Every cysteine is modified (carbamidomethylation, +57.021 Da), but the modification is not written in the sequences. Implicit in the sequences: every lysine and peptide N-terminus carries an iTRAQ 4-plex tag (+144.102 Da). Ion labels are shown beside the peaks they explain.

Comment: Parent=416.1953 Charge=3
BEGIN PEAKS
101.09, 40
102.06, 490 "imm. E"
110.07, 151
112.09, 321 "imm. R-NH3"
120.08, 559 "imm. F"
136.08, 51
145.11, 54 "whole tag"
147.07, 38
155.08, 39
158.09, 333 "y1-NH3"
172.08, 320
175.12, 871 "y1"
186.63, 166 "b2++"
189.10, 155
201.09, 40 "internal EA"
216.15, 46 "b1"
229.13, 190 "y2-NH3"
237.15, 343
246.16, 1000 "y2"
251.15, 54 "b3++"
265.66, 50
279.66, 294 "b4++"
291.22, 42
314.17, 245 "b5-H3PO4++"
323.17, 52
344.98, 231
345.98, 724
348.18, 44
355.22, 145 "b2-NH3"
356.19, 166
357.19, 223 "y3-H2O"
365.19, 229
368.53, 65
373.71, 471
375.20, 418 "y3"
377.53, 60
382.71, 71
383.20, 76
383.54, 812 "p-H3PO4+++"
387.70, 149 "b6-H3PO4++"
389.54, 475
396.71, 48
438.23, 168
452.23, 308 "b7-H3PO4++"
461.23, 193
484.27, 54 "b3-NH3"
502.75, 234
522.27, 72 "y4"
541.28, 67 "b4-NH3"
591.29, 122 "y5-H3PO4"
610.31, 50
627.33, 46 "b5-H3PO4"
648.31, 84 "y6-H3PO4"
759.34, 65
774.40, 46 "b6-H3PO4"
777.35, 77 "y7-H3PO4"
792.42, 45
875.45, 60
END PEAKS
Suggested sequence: AREGS[Phospho]FEAR, probability 0.99
PTMs: phosphorylation on S5
Calculated mass: 1245.5625 Da
Matched intensity: 60%
Backbone bonds with an ion: 8 of 8
From protein: 1-phosphatidylinositol 4,5-bisphosphate phosphodiesterase gamma-1 (Plcg1, Q62077)
Measured neutral mass: 1245.564 Da

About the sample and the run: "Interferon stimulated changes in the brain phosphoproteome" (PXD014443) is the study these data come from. The analysed material came from Mus musculus. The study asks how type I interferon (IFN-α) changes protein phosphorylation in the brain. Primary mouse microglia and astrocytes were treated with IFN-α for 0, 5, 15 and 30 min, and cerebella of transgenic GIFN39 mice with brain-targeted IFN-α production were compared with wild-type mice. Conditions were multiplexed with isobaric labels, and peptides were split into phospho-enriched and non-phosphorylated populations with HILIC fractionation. Conditions of this sample: material: primary astrocytes; extract: singly phosphorylated peptides; fraction: 2. Proteolysis was carried out with trypsin. MS/MS acquired on Q Exactive.